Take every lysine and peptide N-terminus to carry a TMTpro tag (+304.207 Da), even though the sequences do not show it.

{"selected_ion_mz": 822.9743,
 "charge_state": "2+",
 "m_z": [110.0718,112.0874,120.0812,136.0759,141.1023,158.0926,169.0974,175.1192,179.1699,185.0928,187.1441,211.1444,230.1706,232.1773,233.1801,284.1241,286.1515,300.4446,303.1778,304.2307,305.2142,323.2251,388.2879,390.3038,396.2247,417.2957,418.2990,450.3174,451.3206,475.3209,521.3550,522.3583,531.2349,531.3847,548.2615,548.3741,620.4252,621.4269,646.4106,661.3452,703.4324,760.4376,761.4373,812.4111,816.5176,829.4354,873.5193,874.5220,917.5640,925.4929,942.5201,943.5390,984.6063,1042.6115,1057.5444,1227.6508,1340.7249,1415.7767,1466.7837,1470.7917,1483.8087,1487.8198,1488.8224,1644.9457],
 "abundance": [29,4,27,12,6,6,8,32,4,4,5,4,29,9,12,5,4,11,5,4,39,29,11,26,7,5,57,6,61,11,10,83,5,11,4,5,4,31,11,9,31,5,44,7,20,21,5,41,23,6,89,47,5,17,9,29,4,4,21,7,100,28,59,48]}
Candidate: IGLDLPALNMQR
Certainty: 0.99
Modifications: only the fixed ones; Molecular formula: C66[13C]7H126N18[15N]2O20S; Monoisotopic mass: 1643.9354 Da; Mass error: -0.8 ppm; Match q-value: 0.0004; Protein: Myeloperoxidase (MPO, P05164); Protein's organism: Homo sapiens; Order taken from the database: P6-A7, N9-M10
Interpreted peaks:
- y1+, 175.1192
- y2+, 303.1778
- y4+, 548.2615
- y5+, 661.3452
- y7+, 829.4354
- y8+, 942.5201
- y9+, 1057.5444
- y11+, 1227.6508
- b1+, 418.2990
- b2+, 475.3209
- b4+, 703.4324
- b5+, 816.5176
- b7+, 984.6063
- y1-NH3+, 158.0926
- y2-NH3+, 286.1515
- y4-NH3+, 531.2349
- y7-NH3+, 812.4111
- y8-NH3+, 925.4929
- a1+, 390.3038
- precursor+, 1644.9457
- int(PALN), 396.2247
- imm. R-NH3, 112.0874
- cleaved tag, 305.2142

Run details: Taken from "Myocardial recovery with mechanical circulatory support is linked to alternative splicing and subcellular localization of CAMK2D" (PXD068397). Source species: Homo sapiens. Digestion: trypsin. Which instrument? Q Exactive HF-X. Peaks come from MaxQuant's processed lists, in which most multiply charged fragments are given as 1+.